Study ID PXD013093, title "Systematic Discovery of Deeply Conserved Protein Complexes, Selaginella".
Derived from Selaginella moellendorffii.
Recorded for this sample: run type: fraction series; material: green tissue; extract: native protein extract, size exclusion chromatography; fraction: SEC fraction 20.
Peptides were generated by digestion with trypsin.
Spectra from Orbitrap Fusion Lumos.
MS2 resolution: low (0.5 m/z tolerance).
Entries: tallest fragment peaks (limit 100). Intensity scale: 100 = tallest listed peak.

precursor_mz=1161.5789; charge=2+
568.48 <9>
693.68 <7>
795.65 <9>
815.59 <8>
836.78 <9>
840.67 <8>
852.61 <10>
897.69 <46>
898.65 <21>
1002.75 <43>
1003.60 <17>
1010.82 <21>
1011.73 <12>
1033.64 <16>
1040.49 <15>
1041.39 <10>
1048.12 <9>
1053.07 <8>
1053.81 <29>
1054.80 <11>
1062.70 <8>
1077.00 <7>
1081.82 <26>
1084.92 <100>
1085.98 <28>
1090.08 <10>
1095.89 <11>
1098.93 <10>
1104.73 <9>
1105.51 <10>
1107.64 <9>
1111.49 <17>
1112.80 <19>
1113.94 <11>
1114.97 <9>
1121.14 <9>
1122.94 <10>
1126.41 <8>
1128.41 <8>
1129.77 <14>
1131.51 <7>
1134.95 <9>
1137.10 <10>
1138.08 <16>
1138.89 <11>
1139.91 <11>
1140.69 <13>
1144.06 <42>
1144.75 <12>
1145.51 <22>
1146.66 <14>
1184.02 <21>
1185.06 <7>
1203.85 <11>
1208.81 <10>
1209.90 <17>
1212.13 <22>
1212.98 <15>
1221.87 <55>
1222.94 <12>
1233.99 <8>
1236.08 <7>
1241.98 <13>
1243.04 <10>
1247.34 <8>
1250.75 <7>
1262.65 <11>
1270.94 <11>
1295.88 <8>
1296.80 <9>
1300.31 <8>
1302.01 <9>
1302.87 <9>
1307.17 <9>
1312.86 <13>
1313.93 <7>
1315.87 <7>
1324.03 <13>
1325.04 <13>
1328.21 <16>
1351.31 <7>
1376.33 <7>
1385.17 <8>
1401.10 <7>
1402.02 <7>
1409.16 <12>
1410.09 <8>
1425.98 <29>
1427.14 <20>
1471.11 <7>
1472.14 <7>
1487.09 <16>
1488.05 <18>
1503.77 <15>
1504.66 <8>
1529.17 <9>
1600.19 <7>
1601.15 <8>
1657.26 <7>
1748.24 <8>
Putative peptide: AVEEFFIYNGAAIGFFQGDVK
Confidence: secure, 99%
Next best: n/a
Theoretical neutral mass: 2321.1368 Da | Explained intensity: 24%
What each peak is:
m/z 693.68: y6+
m/z 840.67: y7+
m/z 897.69: y8+
m/z 1010.82: y9+
m/z 1081.82: y10+
m/z 1209.90: y12+
m/z 1324.03: y13+
m/z 1487.09: y14+
m/z 1600.19: y15+
m/z 1077.00: y19++
m/z 1126.41: y20++
m/z 836.78: b7+
m/z 1312.86: b12+
m/z 1425.98: b13+
m/z 1295.88: b12-NH3+
m/z 898.65: y8+ isotope
m/z 1011.73: y9+ isotope
m/z 1313.93: b12+ isotope
m/z 1325.04: y13+ isotope
m/z 1427.14: b13+ isotope
m/z 1488.05: y14+ isotope
m/z 1601.15: y15+ isotope